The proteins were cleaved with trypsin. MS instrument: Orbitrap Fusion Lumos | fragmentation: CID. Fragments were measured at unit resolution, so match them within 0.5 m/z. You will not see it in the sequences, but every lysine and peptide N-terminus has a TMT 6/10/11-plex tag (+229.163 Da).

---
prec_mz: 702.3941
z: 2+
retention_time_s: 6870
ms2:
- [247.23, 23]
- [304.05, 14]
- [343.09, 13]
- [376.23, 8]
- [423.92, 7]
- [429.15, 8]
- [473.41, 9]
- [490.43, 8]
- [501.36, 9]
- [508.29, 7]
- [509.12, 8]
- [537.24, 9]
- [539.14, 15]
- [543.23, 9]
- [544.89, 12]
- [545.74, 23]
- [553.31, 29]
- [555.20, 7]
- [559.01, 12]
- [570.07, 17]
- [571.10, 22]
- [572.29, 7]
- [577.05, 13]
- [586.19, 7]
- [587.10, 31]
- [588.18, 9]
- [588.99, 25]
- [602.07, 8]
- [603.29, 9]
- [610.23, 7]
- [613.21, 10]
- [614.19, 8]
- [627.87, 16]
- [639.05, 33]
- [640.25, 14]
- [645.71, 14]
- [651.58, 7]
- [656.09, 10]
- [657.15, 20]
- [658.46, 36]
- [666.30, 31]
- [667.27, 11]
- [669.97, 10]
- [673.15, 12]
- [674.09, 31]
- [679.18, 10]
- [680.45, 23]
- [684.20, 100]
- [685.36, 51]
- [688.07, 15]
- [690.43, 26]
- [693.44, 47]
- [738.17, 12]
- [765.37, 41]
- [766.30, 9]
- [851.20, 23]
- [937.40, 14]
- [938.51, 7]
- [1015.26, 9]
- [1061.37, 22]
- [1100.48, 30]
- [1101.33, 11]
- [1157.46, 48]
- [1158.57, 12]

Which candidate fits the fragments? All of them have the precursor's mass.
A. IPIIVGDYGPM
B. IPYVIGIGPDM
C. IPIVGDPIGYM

A - IPIIVGDYGPM. The b and y ions that match come to 13 for A, 4 for B and 4 for C.

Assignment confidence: 0.99
Peak labels: 1157.46 b9 | 693.44 precursor-H2O++ | 765.37 b5 | 639.05 y6 | 666.30 b4 | 1100.48 b8 | 553.31 b3 | 851.20 y8 | 1061.37 y10 | 304.05 y3 | 937.40 b7 | 343.09 b1 | 738.17 y7 | 1158.57 b9 M+1 | 1101.33 b8 M+1 | 667.27 b4 M+1 | 766.30 b5 M+1 | 938.51 b7 M+1